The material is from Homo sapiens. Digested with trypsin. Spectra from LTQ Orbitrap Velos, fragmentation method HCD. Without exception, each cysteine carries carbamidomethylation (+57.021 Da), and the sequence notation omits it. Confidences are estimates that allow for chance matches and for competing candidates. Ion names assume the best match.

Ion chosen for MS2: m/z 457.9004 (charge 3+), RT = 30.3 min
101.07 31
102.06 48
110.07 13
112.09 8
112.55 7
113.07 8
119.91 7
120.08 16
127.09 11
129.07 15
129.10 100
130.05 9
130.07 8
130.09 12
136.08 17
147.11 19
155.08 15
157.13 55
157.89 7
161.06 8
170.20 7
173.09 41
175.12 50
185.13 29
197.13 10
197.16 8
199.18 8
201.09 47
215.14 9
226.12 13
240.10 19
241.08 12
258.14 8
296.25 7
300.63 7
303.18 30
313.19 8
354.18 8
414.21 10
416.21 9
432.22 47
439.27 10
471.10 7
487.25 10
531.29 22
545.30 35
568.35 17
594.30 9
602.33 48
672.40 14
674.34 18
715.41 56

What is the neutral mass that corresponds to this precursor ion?
1370.679 Da = 3 × (m/z − 1.00728).

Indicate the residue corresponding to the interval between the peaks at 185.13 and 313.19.
The residue matching the gap of 128.06 is glutamine (Q), residue mass 128.06.

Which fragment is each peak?
a2 at 157.13, y1 at 175.12, Imm-E at 102.06, y3 at 432.22, y4 at 545.30, Imm-Q at 101.07, y2 at 303.18, b2 at 185.13, y5 at 674.34, y3-H2O at 414.21, b3 at 313.19, Imm-R-NH3 at 112.09

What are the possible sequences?
ALQQEQEIEQR
Confidence in the match: almost certain, 99%